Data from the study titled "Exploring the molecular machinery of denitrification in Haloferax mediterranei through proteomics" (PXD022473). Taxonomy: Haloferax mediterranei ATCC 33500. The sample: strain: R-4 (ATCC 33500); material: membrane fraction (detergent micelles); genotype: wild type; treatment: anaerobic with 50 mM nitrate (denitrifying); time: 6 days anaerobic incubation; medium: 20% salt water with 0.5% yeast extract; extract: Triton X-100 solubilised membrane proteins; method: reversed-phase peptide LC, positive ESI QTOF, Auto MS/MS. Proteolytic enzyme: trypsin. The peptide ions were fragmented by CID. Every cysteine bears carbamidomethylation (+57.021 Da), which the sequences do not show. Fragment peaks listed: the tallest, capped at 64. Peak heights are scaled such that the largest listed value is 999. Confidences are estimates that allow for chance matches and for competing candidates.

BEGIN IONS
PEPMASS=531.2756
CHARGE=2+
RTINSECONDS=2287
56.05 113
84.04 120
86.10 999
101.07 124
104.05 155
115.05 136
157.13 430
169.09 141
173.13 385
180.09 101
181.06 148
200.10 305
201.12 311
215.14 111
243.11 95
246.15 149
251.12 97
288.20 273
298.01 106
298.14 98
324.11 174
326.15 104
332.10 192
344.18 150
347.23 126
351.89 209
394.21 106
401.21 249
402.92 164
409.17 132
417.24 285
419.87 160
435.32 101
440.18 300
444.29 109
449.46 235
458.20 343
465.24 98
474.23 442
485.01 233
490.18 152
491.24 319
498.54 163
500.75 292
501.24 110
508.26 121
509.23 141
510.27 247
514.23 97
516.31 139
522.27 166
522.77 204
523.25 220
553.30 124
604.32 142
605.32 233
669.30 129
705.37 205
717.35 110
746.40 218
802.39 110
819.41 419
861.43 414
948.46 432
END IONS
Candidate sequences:
* LSDETVELR, probability 99%
Chemical formula: C44H76N12O18
Theoretical neutral mass: 1060.5401 Da
Precursor mass error: -3.2 ppm
Share of listed intensity explained: 31%
Bonds covered: 6 of 8
Precursor neutral mass: 1060.537 Da
Residues the ladder does not order: E4-T5, L8-R9
Fragment ions: 84.04 imm(E-H2O), 86.10 imm(L/I), 173.13 a2, 201.12 b2, 288.20 y2, 298.14 b3-H2O, 417.24 y3, 516.31 y4, 522.27 parent-H2O^2, 522.77 parent-NH3^2, 746.40 y6, 861.43 y7, 948.46 y8